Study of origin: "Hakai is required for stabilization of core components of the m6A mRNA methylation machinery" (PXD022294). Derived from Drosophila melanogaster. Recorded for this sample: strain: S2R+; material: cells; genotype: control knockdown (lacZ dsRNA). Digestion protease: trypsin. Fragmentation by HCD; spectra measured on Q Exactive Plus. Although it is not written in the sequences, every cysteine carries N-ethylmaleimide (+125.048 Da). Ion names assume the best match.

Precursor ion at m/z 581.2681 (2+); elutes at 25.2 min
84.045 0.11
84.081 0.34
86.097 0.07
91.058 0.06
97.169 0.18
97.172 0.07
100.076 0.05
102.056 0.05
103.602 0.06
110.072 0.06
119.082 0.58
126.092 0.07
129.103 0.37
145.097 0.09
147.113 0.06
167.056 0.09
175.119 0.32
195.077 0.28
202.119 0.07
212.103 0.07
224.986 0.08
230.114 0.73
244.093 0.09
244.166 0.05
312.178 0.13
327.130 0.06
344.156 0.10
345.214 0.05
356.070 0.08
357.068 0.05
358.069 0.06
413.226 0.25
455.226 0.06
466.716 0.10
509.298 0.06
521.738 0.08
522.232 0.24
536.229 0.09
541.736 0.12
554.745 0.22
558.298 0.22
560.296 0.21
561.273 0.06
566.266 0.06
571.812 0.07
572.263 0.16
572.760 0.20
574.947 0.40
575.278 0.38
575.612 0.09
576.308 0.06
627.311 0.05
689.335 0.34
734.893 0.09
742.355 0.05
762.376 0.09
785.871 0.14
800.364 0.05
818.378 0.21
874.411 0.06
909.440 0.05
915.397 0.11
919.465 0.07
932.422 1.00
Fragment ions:
y1: 175.119
y2: 312.178
y3: 413.226
y4: 560.296
y5: 689.335
y6: 818.378
y7: 932.422
y7++: 466.716
b2: 230.114
b3: 344.156
y6-H2O: 800.364
y7-NH3: 915.397
y8-H2O++: 521.738
y8-NH3++: 522.232
b2-H2O: 212.103
b3-NH3: 327.130
a2: 202.119
parent-H2O++: 572.263
parent-NH3++: 572.760
internal-NE: 244.093
immonium E-H2O: 84.045
immonium E: 102.056
immonium H: 110.072
Top candidate: TQNEEFTHR
Match confidence: near certain
Modifications: none
Molecular formula: C48H72N16O18
Intensity explained: 47%
Bond coverage: 7 of 8
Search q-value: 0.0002
From protein: Pre-mRNA-processing-splicing factor 8 (Prp8, A1Z8U0)
Taxon: Drosophila melanogaster
Neutral mass: 1160.522 Da
Order not shown by the fragments: T1-Q2